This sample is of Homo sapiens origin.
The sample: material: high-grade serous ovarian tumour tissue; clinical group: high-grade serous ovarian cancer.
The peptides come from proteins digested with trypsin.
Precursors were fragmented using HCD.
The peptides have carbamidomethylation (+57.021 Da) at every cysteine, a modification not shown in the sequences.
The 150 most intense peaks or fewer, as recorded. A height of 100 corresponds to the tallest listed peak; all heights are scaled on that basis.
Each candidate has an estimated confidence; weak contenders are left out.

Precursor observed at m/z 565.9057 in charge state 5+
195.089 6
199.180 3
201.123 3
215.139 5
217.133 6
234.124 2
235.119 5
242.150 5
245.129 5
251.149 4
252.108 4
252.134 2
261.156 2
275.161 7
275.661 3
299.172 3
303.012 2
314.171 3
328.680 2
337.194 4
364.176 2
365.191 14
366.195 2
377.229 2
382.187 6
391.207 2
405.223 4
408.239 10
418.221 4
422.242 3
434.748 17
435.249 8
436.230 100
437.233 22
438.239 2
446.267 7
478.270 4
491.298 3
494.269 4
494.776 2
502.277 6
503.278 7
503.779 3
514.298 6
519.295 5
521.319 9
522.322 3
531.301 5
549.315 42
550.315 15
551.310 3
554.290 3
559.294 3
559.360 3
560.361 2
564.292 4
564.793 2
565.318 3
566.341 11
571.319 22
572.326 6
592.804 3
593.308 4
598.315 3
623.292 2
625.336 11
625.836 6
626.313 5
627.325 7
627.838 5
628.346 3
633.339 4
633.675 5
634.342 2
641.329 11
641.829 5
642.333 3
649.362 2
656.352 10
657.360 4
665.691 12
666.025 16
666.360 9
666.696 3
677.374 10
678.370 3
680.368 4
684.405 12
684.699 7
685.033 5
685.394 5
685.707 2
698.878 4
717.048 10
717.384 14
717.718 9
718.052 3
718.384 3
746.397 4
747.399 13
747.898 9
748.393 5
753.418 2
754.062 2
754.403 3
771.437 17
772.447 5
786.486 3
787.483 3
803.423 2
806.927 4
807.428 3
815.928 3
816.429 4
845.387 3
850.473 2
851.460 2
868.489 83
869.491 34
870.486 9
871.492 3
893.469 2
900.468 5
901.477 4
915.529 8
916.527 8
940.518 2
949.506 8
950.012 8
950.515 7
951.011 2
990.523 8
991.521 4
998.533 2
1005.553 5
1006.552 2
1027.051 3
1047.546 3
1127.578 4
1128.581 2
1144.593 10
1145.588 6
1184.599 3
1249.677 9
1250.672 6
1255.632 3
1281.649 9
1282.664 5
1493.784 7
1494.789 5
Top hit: HGGLALQPGPPGLHPFPFHPSLGPLER (0.99)
Modifications: none; Calculated mass: 2824.4925 Da; Error: -0.1 ppm; Share of listed intensity explained: 72%; Backbone bonds with an ion: 19 of 26; Order taken from the database: H1-G2, P11-L13, P17-F18, P24-R27
Ions assigned:
514.298,y4
571.319,y5
684.405,y6
771.437,y7
868.489,y8
434.748,y8(2+)
1005.553,y9
503.278,y9(2+)
1249.677,y11
625.336,y11(2+)
698.878,y12(2+)
1493.784,y13
747.399,y13(2+)
815.928,y14(2+)
949.506,y17(2+)
633.339,y17(3+)
665.691,y18(3+)
684.699,y19(3+)
717.048,y20(3+)
195.089,b2
252.108,b3
365.191,b4
436.230,b5
549.315,b6
275.161,b6(2+)
677.374,b7
554.290,y5-17
753.418,y7-18
850.473,y8-18
851.460,y8-17
494.269,y9-18(2+)
806.927,y14-18(2+)
418.221,b5-18
531.301,b6-18
521.319,a6
201.123,internal SL
217.133,internal PF-28
235.119,internal HP
242.150,internal LQ
245.129,internal PF
251.149,internal LH
252.134,internal PGP
299.172,internal GGLA
382.187,internal HPF
405.223,internal PGLH
502.277,internal PPGLH
519.295,internal PGPPGL
626.313,internal PFPFH
275.661,b6(2+) isotope
366.195,b4 isotope
435.249,y8(2+) isotope
437.233,b5 isotope
438.239,b5 2nd isotope
503.779,y9(2+) isotope
522.322,a6 isotope
550.315,b6 isotope
572.326,y5 isotope
625.836,y11(2+) isotope
633.675,y17(3+) isotope
666.025,y18(3+) isotope
666.360,y18(3+) 2nd isotope
666.696,y18(3+) 3rd isotope
685.033,y19(3+) isotope
717.384,y20(3+) isotope
717.718,y20(3+) 2nd isotope
718.052,y20(3+) 3rd isotope
747.898,y13(2+) isotope
772.447,y7 isotope
807.428,y14-18(2+) isotope
816.429,y14(2+) isotope
869.491,y8 isotope
950.012,y17(2+) isotope
950.515,y17(2+) 2nd isotope
951.011,y17(2+) 3rd isotope
1006.552,y9 isotope
1250.672,y11 isotope
1494.789,y13 isotope